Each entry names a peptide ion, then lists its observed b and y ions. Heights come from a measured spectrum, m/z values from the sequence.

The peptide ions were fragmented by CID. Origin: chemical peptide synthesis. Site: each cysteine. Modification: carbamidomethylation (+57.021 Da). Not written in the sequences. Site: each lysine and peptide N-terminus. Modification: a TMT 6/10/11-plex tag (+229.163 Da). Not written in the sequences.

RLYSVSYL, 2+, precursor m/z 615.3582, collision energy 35
549.811 100 b7^2; 468.279 56 b6^2
935.551 27 b6; 848.519 17 b5
499.355 14 b2; 295.165 10 y2
375.229 10 b4^2; 844.445 9 y7
424.763 8 b5^2; 386.271 7 b1
662.419 6 b3; 1098.615 6 b7
749.451 5 b4; 568.298 4 y5
731.361 4 y6; 382.197 2 y3
481.266 1 y4

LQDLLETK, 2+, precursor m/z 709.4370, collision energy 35
586.340 100 b3; 832.534 79 y5
477.323 36 y2; 941.551 30 b6
606.366 22 y3; 1075.620 19 y7
812.508 18 b5; 719.450 15 y4
699.424 14 b4; 471.313 13 b2
947.561 13 y6; 343.254 12 b1
376.276 11 y1; 1042.598 6 b7

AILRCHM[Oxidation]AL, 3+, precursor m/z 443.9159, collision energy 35
422.257 100 b5^2; 490.787 49 b6^2
564.304 18 b7^2; 599.823 17 b8^2
350.174 4 y3; 203.139 3 y2
342.242 2 b4^2

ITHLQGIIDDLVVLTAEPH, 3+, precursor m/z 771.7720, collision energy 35
724.919 100 b11^2; 823.988 95 b13^2
668.377 79 b10^2; 880.530 51 b14^2
554.257 48 y5; 667.341 39 y6
746.406 39 y14^2; 717.896 37 y13^2
553.350 35 b8^2; 865.478 20 y8
661.354 18 y12^2; 866.978 18 y16^2
382.172 17 y3; 694.445 17 b4
253.130 15 y2; 440.266 15 b6^2
496.808 13 b7^2; 453.209 12 y4
581.361 11 b3; 966.572 11 b16^2
411.755 10 b5^2; 810.436 10 y15^2
383.708 7 y7^2; 931.053 7 b15^2
992.609 7 b7; 1208.616 7 y11
343.254 6 b1; 604.812 6 y11^2
935.507 6 y17^2; 978.562 6 y9
1079.620 6 b18^2; 1093.589 6 y10
822.503 5 b5; 1321.700 5 y12
444.302 4 b2; 879.525 4 b6
291.184 2 b3^2; 334.174 2 y6^2
547.298 2 y10^2; 610.864 2 b9^2
1105.693 2 b8; 1220.720 2 b9
277.632 1 y5^2; 1491.805 1 y14